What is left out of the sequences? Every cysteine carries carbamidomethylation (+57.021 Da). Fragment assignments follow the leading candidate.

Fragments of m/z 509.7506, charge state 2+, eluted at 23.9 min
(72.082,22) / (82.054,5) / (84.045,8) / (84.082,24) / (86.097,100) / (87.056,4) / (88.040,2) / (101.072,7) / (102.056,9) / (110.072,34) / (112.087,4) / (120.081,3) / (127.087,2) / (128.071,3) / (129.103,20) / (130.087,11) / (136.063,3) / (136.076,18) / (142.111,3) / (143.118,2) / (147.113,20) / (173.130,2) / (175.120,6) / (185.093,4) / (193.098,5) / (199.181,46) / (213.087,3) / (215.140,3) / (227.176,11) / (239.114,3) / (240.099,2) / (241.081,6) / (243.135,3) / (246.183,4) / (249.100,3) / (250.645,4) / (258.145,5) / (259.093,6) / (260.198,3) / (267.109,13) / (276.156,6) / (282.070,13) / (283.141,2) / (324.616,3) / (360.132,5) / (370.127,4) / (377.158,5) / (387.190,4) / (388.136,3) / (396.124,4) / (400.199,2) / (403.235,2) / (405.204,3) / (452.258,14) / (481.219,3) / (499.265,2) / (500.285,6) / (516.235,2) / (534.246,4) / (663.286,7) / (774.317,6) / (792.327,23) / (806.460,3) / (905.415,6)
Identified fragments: y1 +K 147.113 | y2 +E 276.156 | y4 +EE 534.246 | y5 +E 663.286 | y6 +E 792.327 | y7 +L 905.415 | b2 +LL 227.176 | y1-H2O 129.103 | y1-NH3 130.087 | y2-H2O 258.145 | y3-H2O 387.190 | y4-H2O 516.235 | y6-H2O 774.317 | a2 199.181 | int(LE-CO) 215.140 | int(EE-H2O) 241.081 | int(LE) 243.135 | int(EE) 259.093 | int(EEE-H2O) 370.127 | int(EEE) 388.136 | Imm-E-H2O 84.045 | Imm-K-NH3 84.082 | Imm-L/I 86.097 | Imm-E 102.056
Proposed peptide: LLEEEEEK (0.65); else LIEEEEEK (0.35)

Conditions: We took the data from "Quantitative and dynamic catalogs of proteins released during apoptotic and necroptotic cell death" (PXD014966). Species: Homo sapiens. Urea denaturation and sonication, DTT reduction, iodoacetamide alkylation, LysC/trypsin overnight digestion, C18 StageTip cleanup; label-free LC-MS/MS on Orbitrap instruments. Experimental condition: time: 7 h; method: label-free. Enzyme used for proteolysis: trypsin. Spectra were acquired by HCD fragmentation.